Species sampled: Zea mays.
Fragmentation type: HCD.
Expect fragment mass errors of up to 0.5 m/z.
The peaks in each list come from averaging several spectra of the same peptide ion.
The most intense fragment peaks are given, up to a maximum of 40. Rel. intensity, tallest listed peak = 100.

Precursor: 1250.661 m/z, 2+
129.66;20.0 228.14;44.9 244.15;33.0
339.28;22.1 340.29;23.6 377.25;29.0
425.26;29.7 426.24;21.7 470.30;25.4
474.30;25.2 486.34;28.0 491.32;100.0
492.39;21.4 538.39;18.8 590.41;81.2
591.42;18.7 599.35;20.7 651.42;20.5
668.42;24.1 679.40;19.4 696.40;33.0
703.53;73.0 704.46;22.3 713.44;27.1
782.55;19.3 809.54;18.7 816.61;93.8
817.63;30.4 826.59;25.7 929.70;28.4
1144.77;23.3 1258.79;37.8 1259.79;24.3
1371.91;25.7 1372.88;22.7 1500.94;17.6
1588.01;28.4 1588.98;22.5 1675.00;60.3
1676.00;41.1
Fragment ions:
ion	m/z
y3	377.25
y4	491.32
y5	590.41
y6	703.53
y7	816.61
y8	929.70
y10	1144.77
y11	1258.79
y12	1371.91
y13	1500.94
y14	1588.01
y15	1675.00
b2	228.14
b4	470.30
b5	599.35
b6	713.44
b7	826.59
y4-NH3	474.30
b3-H2O	339.28
b3-NH3	340.29
b6-NH3	696.40
b7-NH3	809.54
y4 isotope	492.39
y5 isotope	591.42
y6 isotope	704.46
y7 isotope	817.63
y11 isotope	1259.79
y12 isotope	1372.88
y14 isotope	1588.98
y15 isotope	1676.00
Call: LNELENLSSELNNTILLVNTEK (0.99)
Formula: C107H182N28O40; Matched intensity: 82%; Bonds covered: 16 of 21